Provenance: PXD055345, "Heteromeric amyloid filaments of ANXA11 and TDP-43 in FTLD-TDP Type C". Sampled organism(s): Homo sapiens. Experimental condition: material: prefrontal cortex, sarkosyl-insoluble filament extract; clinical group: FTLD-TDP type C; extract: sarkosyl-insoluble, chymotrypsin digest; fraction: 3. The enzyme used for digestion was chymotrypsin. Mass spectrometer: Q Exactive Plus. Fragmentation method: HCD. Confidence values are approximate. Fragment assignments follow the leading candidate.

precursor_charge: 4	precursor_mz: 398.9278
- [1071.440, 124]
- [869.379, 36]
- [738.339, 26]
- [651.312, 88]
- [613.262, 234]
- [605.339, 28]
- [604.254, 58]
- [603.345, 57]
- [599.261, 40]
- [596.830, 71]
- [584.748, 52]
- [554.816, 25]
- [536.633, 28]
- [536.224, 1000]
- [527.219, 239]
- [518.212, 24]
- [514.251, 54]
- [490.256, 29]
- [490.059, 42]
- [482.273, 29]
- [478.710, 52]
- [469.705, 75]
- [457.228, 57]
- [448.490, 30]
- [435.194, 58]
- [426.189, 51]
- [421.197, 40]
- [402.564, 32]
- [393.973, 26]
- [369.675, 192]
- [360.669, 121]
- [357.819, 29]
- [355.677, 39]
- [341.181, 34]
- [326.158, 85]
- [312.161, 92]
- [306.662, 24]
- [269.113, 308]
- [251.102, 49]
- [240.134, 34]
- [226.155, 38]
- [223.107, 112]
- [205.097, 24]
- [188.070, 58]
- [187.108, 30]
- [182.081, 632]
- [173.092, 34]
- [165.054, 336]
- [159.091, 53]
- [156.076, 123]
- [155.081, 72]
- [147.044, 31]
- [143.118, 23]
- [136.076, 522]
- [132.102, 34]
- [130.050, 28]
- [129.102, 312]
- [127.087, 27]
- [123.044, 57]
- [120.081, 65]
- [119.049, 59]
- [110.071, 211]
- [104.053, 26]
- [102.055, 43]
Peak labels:
- y1+, 182.08
- y2+, 269.11
- b3+, 457.23
- b4+, 514.25
- b5+, 651.31
- b5++, 326.16
- b6+, 738.34
- b6++, 369.68
- b7+, 869.38
- b7++, 435.19
- b8++, 478.71
- b9+, 1071.44
- b9++, 536.22
- b9+++, 357.82
- b10++, 584.75
- b11++, 613.26
- y2-H2O+, 251.10
- b6-H2O++, 360.67
- b7-H2O++, 426.19
- b8-H2O++, 469.71
- b9-H2O++, 527.22
- b11-H2O++, 604.25
- internal-PG-CO, 127.09
- internal-PG, 155.08
- internal-VS, 187.11
- internal-PGVS, 341.18
- immonium M, 104.05
- immonium H, 110.07
- immonium Y, 136.08
Peptide: RYHGHSMSDPGVSY
Confidence in the match: 99%
Share of listed intensity explained: 68%
Observed mass: 1591.682 Da